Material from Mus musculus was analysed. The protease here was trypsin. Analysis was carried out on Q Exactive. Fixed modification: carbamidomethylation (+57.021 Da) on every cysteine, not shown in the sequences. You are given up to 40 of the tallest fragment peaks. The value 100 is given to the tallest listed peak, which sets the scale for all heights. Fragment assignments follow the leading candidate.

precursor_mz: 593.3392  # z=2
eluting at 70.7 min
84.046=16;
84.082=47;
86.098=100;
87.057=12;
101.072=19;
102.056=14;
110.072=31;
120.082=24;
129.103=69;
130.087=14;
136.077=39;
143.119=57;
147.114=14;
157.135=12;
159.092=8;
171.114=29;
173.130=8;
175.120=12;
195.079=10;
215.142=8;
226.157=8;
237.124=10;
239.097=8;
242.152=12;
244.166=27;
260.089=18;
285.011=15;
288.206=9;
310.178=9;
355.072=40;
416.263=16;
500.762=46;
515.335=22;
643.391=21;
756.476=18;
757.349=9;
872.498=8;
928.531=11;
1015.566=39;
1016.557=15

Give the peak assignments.
288.206 -> y2 +RL | 416.263 -> y3 +Q | 515.335 -> y4 +V | 643.391 -> y5 +Q | 756.476 -> y6 +L | 928.531 -> y8 +GD | 1015.566 -> y9 +S | 171.114 -> b2 +VA | 143.119 -> a2 | 260.089 -> int SGD | 84.046 -> immonium Q-NH3 | 86.098 -> immonium L/I | 101.072 -> immonium Q

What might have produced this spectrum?
#1 VASGDLQVQRL (0.99)

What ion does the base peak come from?
Identity of m/z 86.098: immonium L/I - the immonium ion of leucine or isoleucine.